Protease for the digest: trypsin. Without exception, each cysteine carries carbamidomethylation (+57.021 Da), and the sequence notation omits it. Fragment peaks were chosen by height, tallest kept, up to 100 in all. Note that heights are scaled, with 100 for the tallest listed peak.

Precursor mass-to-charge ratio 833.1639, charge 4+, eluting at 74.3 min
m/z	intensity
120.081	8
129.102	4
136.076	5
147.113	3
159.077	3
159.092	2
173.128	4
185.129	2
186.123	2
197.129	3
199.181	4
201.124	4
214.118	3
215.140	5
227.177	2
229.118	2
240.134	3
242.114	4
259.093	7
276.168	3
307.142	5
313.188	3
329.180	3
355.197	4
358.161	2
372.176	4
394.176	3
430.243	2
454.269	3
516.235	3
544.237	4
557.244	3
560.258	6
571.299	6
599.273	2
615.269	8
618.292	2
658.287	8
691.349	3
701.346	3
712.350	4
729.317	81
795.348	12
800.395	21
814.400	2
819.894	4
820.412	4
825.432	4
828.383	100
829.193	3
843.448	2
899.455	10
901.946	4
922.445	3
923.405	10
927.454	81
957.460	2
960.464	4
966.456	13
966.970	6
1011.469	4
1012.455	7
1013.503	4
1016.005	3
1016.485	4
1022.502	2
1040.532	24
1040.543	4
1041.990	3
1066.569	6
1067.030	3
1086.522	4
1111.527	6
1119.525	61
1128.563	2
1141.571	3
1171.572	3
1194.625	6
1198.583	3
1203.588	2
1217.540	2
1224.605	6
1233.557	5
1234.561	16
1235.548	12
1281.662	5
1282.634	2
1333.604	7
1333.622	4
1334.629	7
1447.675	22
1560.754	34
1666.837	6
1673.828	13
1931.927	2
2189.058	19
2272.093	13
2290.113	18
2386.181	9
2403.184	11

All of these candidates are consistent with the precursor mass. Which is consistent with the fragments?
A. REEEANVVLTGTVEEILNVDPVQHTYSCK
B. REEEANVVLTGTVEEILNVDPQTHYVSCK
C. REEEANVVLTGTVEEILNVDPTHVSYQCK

A

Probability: 99%
Assigned peaks: y1-H2O 129.102 | Y immonium 136.076 | y1 147.113 | internal TG 159.077 | internal TV-CO 173.128 | internal NV-CO 186.123 | internal PV 197.129 | internal IL-CO 199.181 | internal TV 201.124 | internal NV 214.118 | internal LT 215.140 | internal IL 227.177 | internal VE 229.118 | internal EE 259.093 | y2 307.142 | internal NVV 313.188 | internal VEE 358.161 | internal EEI 372.176 | y3 394.176 | b4 544.237 | y4 557.244 | y9²⁺ 560.258 | b10²⁺ 571.299 | b5 615.269 | y5 658.287 | b13-NH3²⁺ 691.349 | b6 729.317 | y6 795.348 | a7 800.395 | b15-H2O²⁺ 819.894 | b7 828.383 | a8 899.455 | y15²⁺ 901.946 | y7 923.405 | b8 927.454 | y16-H2O²⁺ 957.460 | y16²⁺ 966.456 | y17²⁺ 1016.005 | b9 1040.532 | y19-NH3²⁺ 1086.522 | y9 1119.525 | b10 1141.571 | b11 1198.583 | y10-NH3 1217.540 | y10 1234.561 | b12-H2O 1281.662 | b12-NH3 1282.634 | y11 1333.622 | y12 1447.675 | y13 1560.754 | y14 1673.828 | y16 1931.927 | y19 2189.058 | y20-H2O 2272.093 | y20 2290.113 | y21-NH3 2386.181 | y21 2403.184